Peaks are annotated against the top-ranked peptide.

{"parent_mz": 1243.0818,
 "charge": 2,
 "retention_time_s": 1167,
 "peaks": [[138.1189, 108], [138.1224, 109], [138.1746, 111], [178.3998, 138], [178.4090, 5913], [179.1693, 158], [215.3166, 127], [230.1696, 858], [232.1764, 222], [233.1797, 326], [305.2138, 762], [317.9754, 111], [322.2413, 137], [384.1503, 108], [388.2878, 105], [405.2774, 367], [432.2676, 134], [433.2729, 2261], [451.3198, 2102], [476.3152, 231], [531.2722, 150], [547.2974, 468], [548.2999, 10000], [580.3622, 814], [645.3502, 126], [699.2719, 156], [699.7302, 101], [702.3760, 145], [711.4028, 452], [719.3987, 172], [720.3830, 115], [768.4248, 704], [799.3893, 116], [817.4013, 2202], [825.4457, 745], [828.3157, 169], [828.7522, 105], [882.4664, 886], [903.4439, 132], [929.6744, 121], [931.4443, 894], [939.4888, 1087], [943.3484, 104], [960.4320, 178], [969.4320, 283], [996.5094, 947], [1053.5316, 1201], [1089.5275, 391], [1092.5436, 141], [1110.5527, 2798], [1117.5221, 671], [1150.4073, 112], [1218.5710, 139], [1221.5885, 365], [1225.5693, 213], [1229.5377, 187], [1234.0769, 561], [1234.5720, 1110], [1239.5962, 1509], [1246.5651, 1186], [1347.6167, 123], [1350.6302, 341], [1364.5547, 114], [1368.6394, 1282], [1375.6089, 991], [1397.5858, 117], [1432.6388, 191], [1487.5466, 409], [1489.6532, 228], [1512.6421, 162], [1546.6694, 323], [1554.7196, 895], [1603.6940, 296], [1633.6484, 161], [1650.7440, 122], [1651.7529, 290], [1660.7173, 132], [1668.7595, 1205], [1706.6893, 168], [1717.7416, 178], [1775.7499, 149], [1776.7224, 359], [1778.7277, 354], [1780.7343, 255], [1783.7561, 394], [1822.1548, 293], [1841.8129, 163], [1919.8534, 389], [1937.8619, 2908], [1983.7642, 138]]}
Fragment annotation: y1 +K(tmtpro) (451.3198); y2 +E (580.3622); y3 +M (711.4028); y4 +G (768.4248); y5 +G (825.4457); y6 +G (882.4664); y7 +G (939.4888); y8 +G (996.5094); y9 +G (1053.5316); y10 +G (1110.5527); y11 +E (1239.5962); y12 +E (1368.6394); y13 +W (1554.7196); y14 +N (1668.7595); y17 +PGD (1937.8619); y17++ (969.4320); b1 +(tmtpro)-Q (433.2729); b2 +D (548.2999); b3 +P (645.3502); b4 +G (702.3760); b5 +D (817.4013); b6 +N (931.4443); b7 +W (1117.5221); b8 +E (1246.5651); b9 +E (1375.6089); b10 +G (1432.6388); b11 +G (1489.6532); b12 +G (1546.6694); b13 +G (1603.6940); b14 +G (1660.7173); b15 +G (1717.7416); y10-H2O (1092.5436); y11-H2O (1221.5885); y12-H2O (1350.6302); y14-H2O (1650.7440); y17-H2O (1919.8534); y17-H2O++ (960.4320); b2-NH3 (531.2722); b5-H2O (799.3893); b8-NH3 (1229.5377); a1 (405.2774); a6 (903.4439); a7 (1089.5275); a8 (1218.5710); a9 (1347.6167); p-H2O++ (1234.0769); p-NH3++ (1234.5720); internal PGDN (384.1503); internal PGDNWE (699.2719); intact tag (305.2138)
Proposed sequence: (tmtpro)-QDPGDNWEEGGGGGGGMEK(tmtpro)
Estimated probability: 0.99
Chemical formula: C91[13C]14H159N25[15N]4O38S | Calculated monoisotopic mass: 2484.1473 Da | Intensity explained: 76% | Cleavages seen: 18 of 18 | Protein match: Protein CDV3 homolog (CDV3, Q9UKY7) | Location: 118-136 | Order not shown by the fragments: none

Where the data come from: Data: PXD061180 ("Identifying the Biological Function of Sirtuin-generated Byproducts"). Species sampled: Homo sapiens. Sample details: strain: HCT116; material: cell lysate; extract: soluble fraction after 48-58 °C heat gradient; multiplexed treatments: water control, O-acetyl-ADP-ribose, ADP-ribose, nicotinamide, NAD, AMP (1 mM each). The proteins had been digested by trypsin. Instrument: Orbitrap Fusion Lumos; fragmentation: HCD.